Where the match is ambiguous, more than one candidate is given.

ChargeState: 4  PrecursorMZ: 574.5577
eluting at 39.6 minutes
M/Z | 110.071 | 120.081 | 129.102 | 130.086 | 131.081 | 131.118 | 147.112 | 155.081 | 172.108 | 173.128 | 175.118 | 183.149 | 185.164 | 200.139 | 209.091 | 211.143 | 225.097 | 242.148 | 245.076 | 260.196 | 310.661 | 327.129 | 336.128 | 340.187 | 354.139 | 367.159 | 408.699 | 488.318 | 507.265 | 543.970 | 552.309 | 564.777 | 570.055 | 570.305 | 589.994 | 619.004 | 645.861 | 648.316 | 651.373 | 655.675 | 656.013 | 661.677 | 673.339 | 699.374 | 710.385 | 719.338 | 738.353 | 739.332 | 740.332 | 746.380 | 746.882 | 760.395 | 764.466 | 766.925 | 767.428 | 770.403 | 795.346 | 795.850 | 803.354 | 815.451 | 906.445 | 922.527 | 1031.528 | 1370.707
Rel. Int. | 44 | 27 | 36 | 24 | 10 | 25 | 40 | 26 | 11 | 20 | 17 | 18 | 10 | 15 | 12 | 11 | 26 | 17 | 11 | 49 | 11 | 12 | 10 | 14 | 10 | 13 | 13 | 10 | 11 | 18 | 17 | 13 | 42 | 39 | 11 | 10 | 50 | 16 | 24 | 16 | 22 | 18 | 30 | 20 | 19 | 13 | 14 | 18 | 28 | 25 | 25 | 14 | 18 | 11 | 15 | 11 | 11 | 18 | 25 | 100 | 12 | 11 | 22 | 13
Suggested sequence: QALESHPLEPGRPLPSPNDLK (prob. 99%)
Mods: none | Theoretical neutral mass: 2294.2019 Da | Error: -0.1 ppm | Share of listed intensity explained: 51% | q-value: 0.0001 | From protein: 1-phosphatidylinositol 4,5-bisphosphate phosphodiesterase (Plcb4, Q91UZ1) | Protein positions: 435-455 | Organism: Mus musculus
Annotated peaks: 110.07 (imm. H); 129.10 (y(1)-18); 130.09 (y(1)-17); 147.11 (y(1)); 155.08 (internal PG); 172.11 (a(2)); 183.15 (internal PL-28); 211.14 (internal PL); 225.10 (internal SH); 260.20 (y(2)); 327.13 (internal PND); 336.13 (internal ESH-18); 340.19 (internal PLE); 354.14 (internal ESH); 543.97 (y(15)^3); 570.06 (prec-18^4); 570.31 (prec-17^4); 645.86 (y(12)^2); 661.68 (y(18)^3); 699.37 (y(19)^3); 710.39 (y(13)^2); 766.93 (y(14)^2); 767.43 (y(14)^2 iso1); 770.40 (y(7)); 815.45 (y(15)^2)

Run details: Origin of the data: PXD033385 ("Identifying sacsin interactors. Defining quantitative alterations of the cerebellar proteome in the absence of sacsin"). Organisms in this study: Homo sapiens and Mus musculus. The protein sample was treated with trypsin for digestion. Fragmentation: HCD.